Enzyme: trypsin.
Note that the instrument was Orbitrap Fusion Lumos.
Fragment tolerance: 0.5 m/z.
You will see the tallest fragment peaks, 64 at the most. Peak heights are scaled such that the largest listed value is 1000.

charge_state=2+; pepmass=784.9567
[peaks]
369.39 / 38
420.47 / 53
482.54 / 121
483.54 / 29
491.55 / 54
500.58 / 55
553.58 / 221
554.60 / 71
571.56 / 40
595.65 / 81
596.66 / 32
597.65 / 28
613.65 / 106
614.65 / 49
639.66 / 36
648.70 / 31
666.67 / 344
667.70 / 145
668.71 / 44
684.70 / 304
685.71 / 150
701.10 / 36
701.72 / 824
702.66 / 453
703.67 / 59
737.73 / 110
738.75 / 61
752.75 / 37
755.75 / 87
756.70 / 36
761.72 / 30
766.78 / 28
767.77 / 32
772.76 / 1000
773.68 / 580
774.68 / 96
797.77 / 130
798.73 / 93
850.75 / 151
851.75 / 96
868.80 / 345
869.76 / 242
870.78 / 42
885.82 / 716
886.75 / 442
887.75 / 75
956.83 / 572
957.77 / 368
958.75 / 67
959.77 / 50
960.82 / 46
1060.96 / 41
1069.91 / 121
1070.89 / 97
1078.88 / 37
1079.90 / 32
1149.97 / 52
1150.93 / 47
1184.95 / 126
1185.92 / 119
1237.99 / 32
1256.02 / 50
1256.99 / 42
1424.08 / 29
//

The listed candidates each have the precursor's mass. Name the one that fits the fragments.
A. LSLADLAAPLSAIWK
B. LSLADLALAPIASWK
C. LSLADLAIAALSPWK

LSLADLALAPIASWK (B).

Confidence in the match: secure
Assigned peaks: {"y3": 420.47, "y4": 491.55, "y6": 701.72, "y7": 772.76, "y8": 885.82, "y9": 956.83, "y10": 1069.91, "y11": 1184.95, "y12": 1256.02, "b5": 500.58, "b6": 613.65, "b7": 684.70, "b8": 797.77, "b9": 868.80, "b11": 1078.88, "b12": 1149.97, "y7-NH3": 755.75, "y12-H2O": 1237.99, "b5-H2O": 482.54, "b6-H2O": 595.65, "b7-H2O": 666.67, "b9-H2O": 850.75, "b11-H2O": 1060.96, "b6-H2O iso1": 596.66, "b6 iso1": 614.65, "b7-H2O iso1": 667.70, "b7 iso1": 685.71, "y6 iso1": 702.66, "y7-NH3 iso1": 756.70, "y7 iso1": 773.68, "b9-H2O iso1": 851.75, "b9 iso1": 869.76, "y8 iso1": 886.75, "y9 iso1": 957.77, "y10 iso1": 1070.89, "b11 iso1": 1079.90, "b12 iso1": 1150.93, "y11 iso1": 1185.92, "y12 iso1": 1256.99}